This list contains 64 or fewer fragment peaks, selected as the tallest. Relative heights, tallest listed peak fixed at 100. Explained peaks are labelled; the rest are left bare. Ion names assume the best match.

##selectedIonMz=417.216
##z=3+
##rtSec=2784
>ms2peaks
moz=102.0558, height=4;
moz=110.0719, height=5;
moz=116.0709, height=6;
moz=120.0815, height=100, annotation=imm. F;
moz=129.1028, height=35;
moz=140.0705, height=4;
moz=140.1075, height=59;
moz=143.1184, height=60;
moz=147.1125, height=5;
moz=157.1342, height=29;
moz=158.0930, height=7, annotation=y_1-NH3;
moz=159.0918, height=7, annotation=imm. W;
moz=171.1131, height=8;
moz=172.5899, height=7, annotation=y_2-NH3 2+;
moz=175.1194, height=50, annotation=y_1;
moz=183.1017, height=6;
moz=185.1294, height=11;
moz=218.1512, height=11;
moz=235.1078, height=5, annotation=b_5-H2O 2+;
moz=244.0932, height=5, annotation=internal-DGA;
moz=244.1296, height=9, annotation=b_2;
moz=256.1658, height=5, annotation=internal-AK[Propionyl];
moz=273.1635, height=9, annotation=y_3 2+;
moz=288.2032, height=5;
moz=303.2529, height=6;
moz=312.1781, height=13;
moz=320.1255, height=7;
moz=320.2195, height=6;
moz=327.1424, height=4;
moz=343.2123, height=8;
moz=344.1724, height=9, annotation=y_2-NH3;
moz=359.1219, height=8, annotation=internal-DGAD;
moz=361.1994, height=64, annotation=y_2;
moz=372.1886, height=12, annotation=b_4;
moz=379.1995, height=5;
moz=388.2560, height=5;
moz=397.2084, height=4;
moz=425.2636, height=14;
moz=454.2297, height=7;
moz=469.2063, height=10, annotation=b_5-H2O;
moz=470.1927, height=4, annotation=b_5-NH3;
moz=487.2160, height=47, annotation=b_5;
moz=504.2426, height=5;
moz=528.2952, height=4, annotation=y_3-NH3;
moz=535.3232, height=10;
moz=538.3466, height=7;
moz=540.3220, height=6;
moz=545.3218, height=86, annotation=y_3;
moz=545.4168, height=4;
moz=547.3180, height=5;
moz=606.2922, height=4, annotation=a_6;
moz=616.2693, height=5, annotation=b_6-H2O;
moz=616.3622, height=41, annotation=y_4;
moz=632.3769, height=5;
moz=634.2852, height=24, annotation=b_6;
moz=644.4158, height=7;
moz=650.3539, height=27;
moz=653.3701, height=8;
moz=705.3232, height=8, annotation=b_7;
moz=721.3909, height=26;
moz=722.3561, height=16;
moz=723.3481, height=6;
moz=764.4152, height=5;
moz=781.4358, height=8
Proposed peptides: {"KDGADFAK[Propionyl]WR": "90%"}
Mods: propionylation on K8
Calculated mass: 1248.6251 Da
Intensity explained: 53%
Bond coverage: 7 of 9
Observed mass: 1248.626 Da

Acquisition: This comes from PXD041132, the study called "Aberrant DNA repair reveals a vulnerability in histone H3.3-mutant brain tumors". The sample was prepared from Homo sapiens. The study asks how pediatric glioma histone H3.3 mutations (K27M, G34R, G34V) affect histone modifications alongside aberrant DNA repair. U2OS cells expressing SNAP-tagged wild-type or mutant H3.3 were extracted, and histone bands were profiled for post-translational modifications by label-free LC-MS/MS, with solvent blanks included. Experimental condition: strain: U2OS; material: cells (histone gel bands from total extract). Protease: trypsin. Fragment spectra were generated by HCD and measured on Q Exactive HF.